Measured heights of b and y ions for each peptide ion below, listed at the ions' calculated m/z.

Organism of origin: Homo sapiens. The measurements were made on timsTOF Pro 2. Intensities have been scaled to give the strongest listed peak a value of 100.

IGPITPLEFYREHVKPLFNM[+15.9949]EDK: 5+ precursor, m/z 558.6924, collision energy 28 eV
```text
> 262.140/49 [y2]
> 268.166/88 [b3]
> 381.250/42 [b4]
> 482.297/76 [b5]
> 505.237/100 [y8++]
> 538.218/99 [y4]
> 569.284/79 [y9++]
> 579.350/40 [b6]
> 618.818/87 [y10++]
> 652.261/7 [y5]
> 687.348/33 [y11++]
> 692.434/83 [b7]
> 708.880/17 [b12++]
> 799.329/68 [y6]
> 821.477/56 [b8]
> 912.413/61 [y7]
> 1009.466/66 [y8]
> 1137.561/44 [y9]
> 1261.641/48 [y20++]
```

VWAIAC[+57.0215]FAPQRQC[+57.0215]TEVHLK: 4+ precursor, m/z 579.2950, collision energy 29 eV
```text
> 260.197/36 [y2]
> 286.155/45 [b2]
> 357.192/46 [b3]
> 397.256/31 [y3]
> 541.313/24 [b5]
> 649.835/46 [y10++]
> 698.362/100 [y11++]
> 701.344/38 [b6]
> 726.414/21 [y6]
> 733.880/34 [y12++]
> 807.414/31 [y13++]
> 848.412/37 [b7]
> 886.445/23 [y7]
> 887.430/16 [y14++]
> 919.449/8 [b8]
> 922.948/70 [y15++]
> 979.490/28 [y16++]
> 1014.504/29 [y8]
> 1015.009/37 [y17++]
> 1016.502/17 [b9]
```

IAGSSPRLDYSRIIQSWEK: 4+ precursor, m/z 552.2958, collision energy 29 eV
```text
> 276.155/87 [y2]
> 462.235/85 [y3]
> 549.267/79 [y4]
> 573.817/81 [y9++]
> 574.291/85 [b11++]
> 652.341/61 [b12++]
> 655.349/73 [y10++]
> 669.368/70 [b7]
> 872.971/100 [b16++]
> 895.981/75 [y14++]
> 903.493/58 [y7]
> 939.497/16 [y15++]
> 983.013/93 [y16++]
```

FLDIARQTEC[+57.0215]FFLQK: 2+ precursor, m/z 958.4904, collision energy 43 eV
```text
> 261.160/85 [b2]
> 275.171/100 [y2]
> 388.255/80 [y3]
> 535.324/80 [y4]
> 842.423/67 [y6]
> 971.466/50 [y7]
> 1074.558/74 [b9]
> 1200.572/67 [y9]
> 1234.589/78 [b10]
> 1381.657/39 [b11]
> 1528.725/33 [b12]
```

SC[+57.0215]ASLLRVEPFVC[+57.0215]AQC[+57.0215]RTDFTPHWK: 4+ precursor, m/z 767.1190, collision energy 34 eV
```text
> 394.708/73 [b7++]
> 406.139/66 [b4]
> 508.763/100 [b9++]
> 519.223/7 [b5]
> 557.290/66 [b10++]
> 630.824/76 [b11++]
> 773.865/76 [y12++]
> 815.420/18 [y6]
> 853.880/91 [y13++]
> 887.477/45 [b8]
> 1016.519/88 [b9]
> 1025.475/74 [y16++]
```

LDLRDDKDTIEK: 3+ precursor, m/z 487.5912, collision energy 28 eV
```text
> 229.118/6 [b2]
> 276.155/35 [y2]
> 307.169/8 [b5++]
> 342.202/5 [b3]
> 364.682/6 [b6++]
> 367.208/12 [y6++]
> 389.239/9 [y3]
> 424.722/33 [y7++]
> 428.730/18 [b7++]
> 486.243/22 [b8++]
> 490.287/33 [y4]
> 498.303/9 [b4]
> 536.767/7 [b9++]
> 560.286/11 [y9++]
> 593.309/7 [b10++]
> 605.314/28 [y5]
> 613.330/53 [b5]
> 616.828/53 [y10++]
> 657.830/11 [b11++]
> 674.341/100 [y11++]
> 728.357/14 [b6]
> 733.409/4 [y6]
> 848.436/6 [y7]
> 856.452/9 [b7]
> 963.463/5 [y8]
> 971.479/2 [b8]
> 1072.527/5 [b9]
> 1119.564/3 [y9]
```

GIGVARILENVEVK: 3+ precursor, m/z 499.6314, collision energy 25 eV
```text
> 415.735/17 [y7++]
> 585.846/25 [y10++]
> 588.335/17 [y5]
> 635.380/39 [y11++]
> 663.891/100 [y12++]
> 667.425/10 [b7]
> 717.378/17 [y6]
> 720.433/22 [y13++]
> 830.462/10 [y7]
```

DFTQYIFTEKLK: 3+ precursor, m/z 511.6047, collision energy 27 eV
```text
> 517.334/91 [y4]
> 585.332/88 [y9++]
> 618.382/100 [y5]
> 635.856/85 [y10++]
> 709.390/99 [y11++]
> 765.451/80 [y6]
> 768.356/92 [b6]
> 878.535/85 [y7]
> 1041.598/42 [y8]
```

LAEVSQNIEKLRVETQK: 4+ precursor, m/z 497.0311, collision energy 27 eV
```text
> 314.171/18 [b3]
> 376.219/62 [y3]
> 501.309/37 [y8++]
> 505.262/50 [y4]
> 565.830/75 [y9++]
> 613.343/72 [b11++]
> 622.372/100 [y10++]
> 628.330/42 [b6]
> 679.394/67 [y11++]
> 742.373/40 [b7]
> 743.423/47 [y12++]
> 760.431/42 [y6]
> 786.939/68 [y13++]
> 836.473/48 [y14++]
> 873.515/35 [y7]
> 1130.653/36 [y9]
```

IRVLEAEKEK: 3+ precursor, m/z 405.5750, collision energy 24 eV
```text
> 270.192/39 [b2]
> 302.669/14 [y5++]
> 369.261/15 [b3]
> 404.250/39 [y3]
> 406.237/80 [b7++]
> 470.285/68 [b8++]
> 482.345/100 [b4]
> 533.293/43 [y4]
> 604.330/45 [y5]
> 611.388/76 [b5]
> 733.373/28 [y6]
> 811.467/38 [b7]
```